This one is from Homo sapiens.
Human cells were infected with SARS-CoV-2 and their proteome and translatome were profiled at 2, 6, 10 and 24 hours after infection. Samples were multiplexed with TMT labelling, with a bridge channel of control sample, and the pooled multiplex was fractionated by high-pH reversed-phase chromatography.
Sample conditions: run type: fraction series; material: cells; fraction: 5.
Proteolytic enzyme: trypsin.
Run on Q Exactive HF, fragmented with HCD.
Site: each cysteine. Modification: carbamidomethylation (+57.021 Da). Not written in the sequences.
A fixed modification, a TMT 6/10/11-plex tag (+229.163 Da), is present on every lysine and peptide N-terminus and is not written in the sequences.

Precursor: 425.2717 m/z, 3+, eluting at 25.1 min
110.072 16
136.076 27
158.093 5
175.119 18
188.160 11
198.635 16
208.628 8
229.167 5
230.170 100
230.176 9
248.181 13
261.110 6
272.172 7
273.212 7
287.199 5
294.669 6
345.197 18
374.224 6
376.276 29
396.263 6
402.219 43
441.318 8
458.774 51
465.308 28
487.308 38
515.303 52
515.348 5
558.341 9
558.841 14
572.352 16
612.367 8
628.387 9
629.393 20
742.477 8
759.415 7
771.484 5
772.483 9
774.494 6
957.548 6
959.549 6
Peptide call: DGIINRK
Conf.: 98%
Modified residues: only the fixed ones
Calculated monoisotopic mass: 1272.7920 Da
Explained intensity: 54%
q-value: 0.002
Measured neutral mass: 1272.793 Da
Residues whose order the peaks leave open: N5-R6
Peak labels: 376.28 = y1 +K | 465.31 = y6++ | 345.20 = b1 +D | 402.22 = b2 +G | 515.30 = b3 +I | 628.39 = b4 +I | 515.35 = y2-NH3 | 629.39 = y3-NH3 | 742.48 = y4-NH3 | 374.22 = a2 | 487.31 = a3 | 230.17 = cleaved tag